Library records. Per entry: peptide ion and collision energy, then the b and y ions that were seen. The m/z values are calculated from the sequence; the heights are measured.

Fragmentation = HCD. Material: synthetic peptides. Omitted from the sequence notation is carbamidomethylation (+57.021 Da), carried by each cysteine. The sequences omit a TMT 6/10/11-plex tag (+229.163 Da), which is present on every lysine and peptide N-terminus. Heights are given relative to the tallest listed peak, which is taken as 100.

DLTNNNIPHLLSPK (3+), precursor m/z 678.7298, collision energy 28
376.276 12 y1
462.297 12 y6^2
473.328 100 y2
510.824 100 y7^2
560.361 75 y3
624.830 50 b9^2
673.372 25 b4
673.445 75 y4
681.372 38 b10^2
737.914 25 b11^2
738.430 50 y11^2
781.430 12 b12^2
786.529 38 y5
901.458 62 b6
1014.542 88 b7
1020.640 50 y7

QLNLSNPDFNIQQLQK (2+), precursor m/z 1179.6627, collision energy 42
358.229 100 b1
376.276 44 y1
471.313 41 b2
504.334 30 y2
585.356 81 b3
617.418 22 y3
698.440 31 b4
745.477 13 y4
785.472 23 b5
873.536 9 y5
899.515 28 b6
986.620 4 y6
996.568 3 b7
1100.662 3 y7
1111.594 10 b8
1247.731 2 y8
1372.706 3 b10
1459.811 2 y10

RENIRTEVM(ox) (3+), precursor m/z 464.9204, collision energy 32
166.053 88 y1
193.639 12 b1^2
258.161 15 b2^2
265.122 12 y2
315.182 12 b3^2
449.775 15 b5^2
500.298 12 b6^2
564.820 100 b7^2
614.354 54 b8^2
651.313 4 y5

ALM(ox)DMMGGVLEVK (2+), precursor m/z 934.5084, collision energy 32
301.207 34 b1
376.276 100 y1
414.291 35 b2
475.344 39 y2
561.327 11 b3
604.387 25 y3
676.354 25 b4
717.471 28 y4
807.394 10 b5
873.561 12 y6
930.582 35 y7
938.435 11 b6
1052.478 12 b8
1061.623 21 y8
1151.546 10 b9
1192.663 41 y9
1264.630 9 b10
1307.690 16 y10
1393.673 12 b11
1454.725 5 y11
1492.741 8 b12

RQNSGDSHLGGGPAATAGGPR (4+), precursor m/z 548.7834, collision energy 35
175.119 16 y1
272.172 7 y2
371.186 18 b8^3
386.215 28 y4
399.217 19 y9^2
408.881 9 b9^3
427.888 18 b10^3
444.230 78 b6^2
446.895 31 b11^3
457.252 43 y5
465.902 88 b12^3
487.746 68 b7^2
498.253 22 b13^3
521.932 18 b14^3
556.276 100 b8^2
558.299 54 y6
612.818 14 b9^2
629.337 55 y7
669.839 19 b11^2
698.350 58 b12^2
700.374 33 y8
782.395 7 b14^2
797.426 30 y9
854.448 11 y10
887.453 9 b6
911.469 20 y11
968.491 68 y12
974.485 13 b7

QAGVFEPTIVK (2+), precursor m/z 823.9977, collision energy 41
358.229 78 b1
376.276 100 y1
429.266 38 b2
458.289 3 y6^2
475.344 46 y2
486.287 79 b3
585.356 79 b4
588.428 18 y3
689.476 5 y4
732.424 48 b5
786.529 77 y5
861.467 62 b6
915.571 9 y6
958.520 4 b7
1059.567 12 b8
1062.640 10 y7
1218.729 4 y9
1271.720 4 b10
1289.767 9 y10

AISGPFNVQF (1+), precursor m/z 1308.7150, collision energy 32
294.145 2 y2
301.207 31 b1
414.291 42 b2
501.323 35 b3
558.345 39 b4
655.398 5 b5
751.377 5 y6
802.466 27 b6
808.399 3 y7
895.431 2 y8
916.509 100 b7
1008.515 2 y9
1015.577 50 b8
1143.636 26 b9

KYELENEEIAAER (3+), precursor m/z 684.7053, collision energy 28
175.119 81 y1
294.218 18 b1^2
304.162 5 y2
375.199 8 y3
375.749 14 b2^2
440.271 100 b3^2
446.236 22 y4
496.813 33 b4^2
559.320 32 y5
561.334 76 b5^2
587.428 3 b1
618.355 36 b6^2
682.877 52 b7^2
688.362 23 y6
747.398 96 b8^2
803.940 33 b9^2
817.405 11 y7
839.459 29 b10^2
874.977 12 b11^2
879.534 3 b3
931.448 17 y8
939.498 19 b12^2
1060.491 9 y9
1173.575 10 y10
1302.617 2 y11
1465.681 2 y12

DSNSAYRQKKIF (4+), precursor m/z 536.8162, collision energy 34
166.086 8 y1
279.170 4 y2
345.197 34 b1
426.620 5 y6^3
432.229 15 b2
480.975 10 y7^3
497.347 31 y4^2
503.612 7 b9^3
504.654 12 y8^3
512.256 31 b7^2
546.272 36 b3
561.376 76 y5^2
571.679 7 y10^3
576.286 2 b8^2
600.689 100 y11^3
633.304 31 b4
636.428 10 y3
704.341 25 b5
756.477 3 y8^2
799.993 2 y9^2
867.405 4 b6
900.530 5 y11^2

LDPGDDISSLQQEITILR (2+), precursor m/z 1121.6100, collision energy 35
175.119 10 y1
288.203 2 y2
343.254 16 b1
401.287 1 y3
458.281 100 b2
502.335 3 y4
615.419 7 y5
727.382 13 b5
842.409 17 b6
872.520 4 y7
892.973 2 y16^2
955.493 4 b7
1000.579 3 y8
1042.525 5 b8
1113.663 5 y9
1129.557 4 b9
1200.695 4 y10
1242.641 3 b10
1287.727 7 y11
1370.700 3 b11
1400.811 21 y12
1515.838 16 y13
1627.801 2 b13
1687.886 3 y15
1740.885 2 b14
1784.939 58 y16
1899.966 4 y17